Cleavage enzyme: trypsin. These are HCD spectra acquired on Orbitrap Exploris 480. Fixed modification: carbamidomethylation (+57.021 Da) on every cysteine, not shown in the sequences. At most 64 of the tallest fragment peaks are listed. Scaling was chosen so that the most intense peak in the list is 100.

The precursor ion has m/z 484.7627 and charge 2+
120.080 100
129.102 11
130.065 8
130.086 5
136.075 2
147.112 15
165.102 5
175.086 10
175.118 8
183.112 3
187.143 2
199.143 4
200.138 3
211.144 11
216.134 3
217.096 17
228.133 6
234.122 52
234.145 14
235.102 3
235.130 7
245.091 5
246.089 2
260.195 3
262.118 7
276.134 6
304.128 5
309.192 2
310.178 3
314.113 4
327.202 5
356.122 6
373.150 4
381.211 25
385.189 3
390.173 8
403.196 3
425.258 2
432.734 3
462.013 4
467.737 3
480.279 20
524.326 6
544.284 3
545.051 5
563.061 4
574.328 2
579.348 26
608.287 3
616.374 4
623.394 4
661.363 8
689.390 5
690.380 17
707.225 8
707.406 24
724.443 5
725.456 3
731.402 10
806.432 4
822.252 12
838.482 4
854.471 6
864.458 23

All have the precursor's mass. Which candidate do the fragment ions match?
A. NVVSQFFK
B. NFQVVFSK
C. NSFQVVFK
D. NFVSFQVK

B fits best. Matching b and y ions: 2 for A, 9 for B, 2 for C and 4 for D.

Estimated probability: 99%
Peaks accounted for: immonium F at 120.080, y1-H2O at 129.102, y1-NH3 at 130.086, y1 at 147.112, int(VV) at 199.143, int(QV-CO) at 200.138, y2-H2O at 216.134, int(QV) at 228.133, a2 at 234.122, y2 at 234.145, b2-NH3 at 245.091, b2 at 262.118, int(FQ) at 276.134, int(QVV) at 327.202, b3-NH3 at 373.150, y3 at 381.211, b3 at 390.173, y4 at 480.279, y5 at 579.348, y6-H2O at 689.390, y6-NH3 at 690.380, y6 at 707.406, y7 at 854.471